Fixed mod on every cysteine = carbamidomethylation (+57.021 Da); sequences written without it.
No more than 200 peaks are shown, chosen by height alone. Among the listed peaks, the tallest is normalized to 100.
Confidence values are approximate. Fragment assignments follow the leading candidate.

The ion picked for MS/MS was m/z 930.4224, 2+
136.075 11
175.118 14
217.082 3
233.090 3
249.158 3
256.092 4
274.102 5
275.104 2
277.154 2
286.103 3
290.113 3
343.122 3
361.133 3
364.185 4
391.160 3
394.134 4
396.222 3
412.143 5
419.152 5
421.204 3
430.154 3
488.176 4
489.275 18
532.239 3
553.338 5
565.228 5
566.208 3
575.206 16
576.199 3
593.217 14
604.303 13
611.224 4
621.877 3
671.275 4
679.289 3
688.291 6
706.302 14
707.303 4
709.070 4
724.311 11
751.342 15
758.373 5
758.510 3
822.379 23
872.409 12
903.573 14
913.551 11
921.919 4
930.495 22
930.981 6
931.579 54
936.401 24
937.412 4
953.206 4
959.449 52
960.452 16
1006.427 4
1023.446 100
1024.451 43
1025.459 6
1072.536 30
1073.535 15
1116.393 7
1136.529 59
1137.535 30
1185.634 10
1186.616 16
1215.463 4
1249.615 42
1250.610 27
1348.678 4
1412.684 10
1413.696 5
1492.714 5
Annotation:
1023.446 y9
1136.529 y10
959.449 y9-64
1024.451 y9 isotope
1249.615 y11
1137.535 y10 isotope
1072.536 y10-64
1250.610 y11 isotope
822.379 y7
489.275 y4
960.452 y9-64 isotope
1073.535 y10-64 isotope
751.342 y6
593.217 b6-18
175.118 y1
706.302 b7-18
604.303 y5
724.311 b7
136.075 imm. Y
1412.684 y12
1025.459 y9 2nd isotope
1413.696 y12 isotope
274.102 internal-SEG
758.373 y7-64
1006.427 y9-17
707.303 b7-18 isotope
1348.678 y12-64
256.092 internal-SEG-18
921.919 precursor-17^2
364.185 internal-SYL
611.224 b6
286.103 b3-18
430.154 b5-18
217.082 internal-SE
361.133 b4
249.158 internal-YL-28
421.204 internal-GSYL
343.122 b4-18
277.154 internal-YL
275.104 internal-SEG isotope
Best match: SSEGSYLLSNAM(ox)DNTVR
Confidence: confident
PTMs: oxidation on M12; Molecular formula: C75H122N22O31S; Calculated mass: 1858.8367 Da; Taxon: Homo sapiens; Order not fixed by the main ion series: S1-G4, S9-N10, N14-V16

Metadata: Source species: Homo sapiens. MS/MS fragmentation: HCD.